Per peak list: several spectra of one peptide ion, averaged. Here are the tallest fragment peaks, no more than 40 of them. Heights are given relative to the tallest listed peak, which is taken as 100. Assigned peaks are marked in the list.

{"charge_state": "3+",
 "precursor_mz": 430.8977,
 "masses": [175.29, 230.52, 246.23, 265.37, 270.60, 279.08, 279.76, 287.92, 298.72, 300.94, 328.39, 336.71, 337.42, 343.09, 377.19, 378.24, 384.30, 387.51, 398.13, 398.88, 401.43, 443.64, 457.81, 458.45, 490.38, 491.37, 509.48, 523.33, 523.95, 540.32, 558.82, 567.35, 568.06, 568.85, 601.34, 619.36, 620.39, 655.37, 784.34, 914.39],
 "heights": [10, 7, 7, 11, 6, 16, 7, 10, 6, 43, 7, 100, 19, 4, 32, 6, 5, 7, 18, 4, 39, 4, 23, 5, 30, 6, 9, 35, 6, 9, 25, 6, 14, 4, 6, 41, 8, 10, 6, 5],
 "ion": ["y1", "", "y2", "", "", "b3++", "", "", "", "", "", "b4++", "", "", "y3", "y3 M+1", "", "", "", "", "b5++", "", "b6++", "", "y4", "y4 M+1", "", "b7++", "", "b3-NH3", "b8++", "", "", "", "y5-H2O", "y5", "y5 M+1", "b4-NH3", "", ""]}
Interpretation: [+229.1629]-RGNDEIMAR
Est. probability: 99%
Calculated monoisotopic mass: 1289.6713 Da
Explained intensity: 65%
Bonds covered: 6 of 8
Order not shown by the fragments: R1-N3

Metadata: The sample comes from Zea mays. The fragmentation method was CID. Expect fragment mass errors of up to 0.5 m/z.